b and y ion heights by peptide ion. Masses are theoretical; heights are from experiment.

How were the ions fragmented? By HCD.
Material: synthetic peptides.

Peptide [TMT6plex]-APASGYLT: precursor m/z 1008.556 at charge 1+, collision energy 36
(889.498 50) b7
(776.414 220) b6
(708.356 60) y7
(613.351 320) b5
(556.329 200) b4
(469.297 230) b3
(398.260 160) b2
(301.207 999) b1
(233.150 30) y2

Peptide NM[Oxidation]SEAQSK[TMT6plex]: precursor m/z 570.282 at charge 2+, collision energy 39
(878.478 494) y6
(791.446 273) y5
(662.403 641) y4
(591.366 494) y3
(463.308 999) y2
(376.276 484) y1
(262.086 599) b2

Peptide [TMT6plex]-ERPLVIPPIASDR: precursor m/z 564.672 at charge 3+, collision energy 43
(1177.694 80) y11
(967.557 30) y9
(937.603 120) b6
(868.489 80) y8
(824.519 280) b5
(759.448 30) b12^2
(755.405 749) y7
(725.451 150) b4
(667.401 40) y12^2
(658.352 789) y6
(622.900 70) b9^2
(612.367 20) b3
(566.358 130) b8^2
(561.299 240) y5
(517.832 440) b7^2
(515.314 120) b2
(469.305 799) b6^2
(448.215 380) y4
(412.763 569) b5^2
(378.206 290) y7^2
(377.178 80) y3
(363.229 450) b4^2
(359.213 110) b1
(329.680 250) y6^2
(306.687 50) b3^2
(290.146 50) y2
(258.161 140) b2^2
(175.119 999) y1

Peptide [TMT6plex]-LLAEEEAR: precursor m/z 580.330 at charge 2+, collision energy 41
(914.503 300) b6
(817.405 310) y7
(785.461 440) b5
(704.321 210) y6
(656.418 529) b4
(633.284 70) y5
(527.375 360) b3
(504.241 220) y4
(456.338 420) b2
(375.199 210) y3
(343.254 539) b1
(246.156 999) y2
(175.119 769) y1

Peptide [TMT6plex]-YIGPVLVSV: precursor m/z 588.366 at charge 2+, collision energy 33
(1058.645 10) b8
(971.613 200) b7
(872.544 999) b6
(759.460 989) b5
(660.392 10) b4
(563.339 280) b3
(506.318 90) b2
(393.234 60) b1
(304.187 40) y3
(205.118 430) y2
(118.086 50) y1

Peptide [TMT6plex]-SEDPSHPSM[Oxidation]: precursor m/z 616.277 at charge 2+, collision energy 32
(882.415 989) b6
(745.357 450) b5
(671.282 250) y6
(561.272 999) b3
(533.754 140) b8^2
(490.238 40) b7^2
(487.197 30) y4
(446.245 50) b2
(441.711 190) b6^2
(350.138 839) y3
(253.085 200) y2
(166.053 160) y1

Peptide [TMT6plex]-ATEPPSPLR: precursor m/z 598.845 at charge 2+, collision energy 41
(896.484 70) y8
(812.435 170) b6
(795.436 70) y7
(725.403 10) b5
(666.393 999) y6
(628.350 160) b4
(569.341 60) y5
(531.298 829) b3
(472.288 30) y4
(402.255 240) b2
(385.256 100) y3
(333.700 10) y6^2
(301.207 220) b1
(288.203 10) y2
(175.119 430) y1

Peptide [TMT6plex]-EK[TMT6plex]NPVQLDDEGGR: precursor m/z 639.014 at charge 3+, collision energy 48
(1085.522 40) y10
(988.469 13) y9
(927.566 13) b4
(889.401 27) y8
(830.514 133) b3
(761.342 53) y7
(716.471 53) b2
(648.258 80) y6
(577.850 27) b6^2
(533.231 400) y5
(513.821 67) b5^2
(464.287 186) b4^2
(418.204 999) y4
(415.760 919) b3^2
(359.213 639) b1
(358.739 320) b2^2
(289.162 813) y3
(232.140 107) y2
(175.119 786) y1

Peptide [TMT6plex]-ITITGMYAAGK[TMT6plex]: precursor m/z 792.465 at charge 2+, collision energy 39
(1241.676 240) y10
(1151.633 110) b9
(1140.628 90) y9
(1080.596 200) b8
(1027.544 460) y8
(1009.559 260) b7
(926.497 330) y7
(869.475 120) y6
(846.496 360) b6
(738.435 390) y5
(715.455 380) b5
(658.434 260) b4
(575.371 470) y4
(557.386 350) b3
(504.334 589) y3
(444.302 999) b2
(433.297 629) y2
(376.276 639) y1
(343.254 919) b1